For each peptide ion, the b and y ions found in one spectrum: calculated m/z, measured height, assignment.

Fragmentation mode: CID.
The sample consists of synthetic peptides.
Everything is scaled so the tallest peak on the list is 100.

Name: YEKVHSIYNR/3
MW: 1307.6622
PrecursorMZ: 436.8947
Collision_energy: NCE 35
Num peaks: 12
293.113 26 b2
329.171 22 b5++
372.687 17 b6++
395.204 13 y6++
429.229 9 b7++
444.738 9 y7++
452.225 61 y3
508.785 100 y8++
565.309 30 y4
573.307 48 y9++
652.341 30 y5
657.336 13 b5

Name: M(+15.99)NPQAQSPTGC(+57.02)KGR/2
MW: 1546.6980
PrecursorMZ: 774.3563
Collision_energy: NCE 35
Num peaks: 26
232.140 3 y2
262.086 4 b2
359.138 1 b3
360.235 5 y3
487.197 3 b4
495.743 2 y9++
520.266 4 y4
531.261 2 y10++
558.234 9 b5
577.287 4 y5
595.291 5 y11++
643.817 100 y12++
678.335 11 y6
686.293 11 b6
687.300 3 b13++
700.839 13 y13++
773.325 1 b7
775.388 3 y7
862.420 49 y8
990.479 23 y9
1028.447 2 b10
1061.516 15 y10
1188.477 1 b11
1189.574 3 y11
1286.627 10 y12
1316.572 1 b12

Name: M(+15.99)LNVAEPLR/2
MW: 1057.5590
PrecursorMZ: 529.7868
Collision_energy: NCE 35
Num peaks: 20
175.119 12 y1
257.653 2 y4++
261.127 26 b2
288.203 6 y2
293.171 1 y5++
342.706 3 y6++
375.170 19 b3
385.256 67 y3
399.727 6 y7++
456.269 6 y8++
474.238 59 b4
514.298 37 y4
545.275 15 b5
585.336 100 y5
674.318 30 b6
684.404 36 y6
771.371 2 b7
798.447 66 y7
884.455 6 b8
911.531 3 y8